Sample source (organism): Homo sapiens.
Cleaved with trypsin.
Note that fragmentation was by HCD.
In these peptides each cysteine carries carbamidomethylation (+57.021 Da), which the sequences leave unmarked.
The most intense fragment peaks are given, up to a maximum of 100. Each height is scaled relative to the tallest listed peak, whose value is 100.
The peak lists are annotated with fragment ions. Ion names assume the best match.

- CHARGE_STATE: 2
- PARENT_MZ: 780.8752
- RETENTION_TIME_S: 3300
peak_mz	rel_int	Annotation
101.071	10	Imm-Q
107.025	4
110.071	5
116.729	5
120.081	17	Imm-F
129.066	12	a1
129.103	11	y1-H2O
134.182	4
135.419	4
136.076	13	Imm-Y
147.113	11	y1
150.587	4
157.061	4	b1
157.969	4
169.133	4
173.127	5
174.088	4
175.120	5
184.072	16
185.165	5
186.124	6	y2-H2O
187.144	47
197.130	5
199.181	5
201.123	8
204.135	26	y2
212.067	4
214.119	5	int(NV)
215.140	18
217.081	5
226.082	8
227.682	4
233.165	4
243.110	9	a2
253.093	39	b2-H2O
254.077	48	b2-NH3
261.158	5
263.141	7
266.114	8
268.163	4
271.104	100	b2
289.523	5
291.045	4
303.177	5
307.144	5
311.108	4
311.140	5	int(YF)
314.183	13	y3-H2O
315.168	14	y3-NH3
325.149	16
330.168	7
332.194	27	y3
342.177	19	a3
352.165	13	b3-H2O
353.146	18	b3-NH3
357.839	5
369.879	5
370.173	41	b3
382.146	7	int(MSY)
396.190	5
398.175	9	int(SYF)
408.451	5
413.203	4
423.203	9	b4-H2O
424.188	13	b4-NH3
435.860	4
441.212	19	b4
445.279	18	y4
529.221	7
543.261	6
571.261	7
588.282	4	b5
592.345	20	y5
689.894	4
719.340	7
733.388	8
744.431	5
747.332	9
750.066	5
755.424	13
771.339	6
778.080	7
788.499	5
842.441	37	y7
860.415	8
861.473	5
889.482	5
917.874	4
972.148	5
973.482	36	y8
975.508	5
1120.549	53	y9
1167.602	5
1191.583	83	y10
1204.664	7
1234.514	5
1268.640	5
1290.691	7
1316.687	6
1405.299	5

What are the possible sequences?
(ac)-NNVAFMSYFLQGK [high]

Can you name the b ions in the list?
b1, b2, b3, b4 and b5.

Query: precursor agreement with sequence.
The calculated m/z equals 780.8794; accordingly, the error equals -5.4 ppm.

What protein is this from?
Coatomer subunit beta' (COPB2, P35606), residues 725 to 737.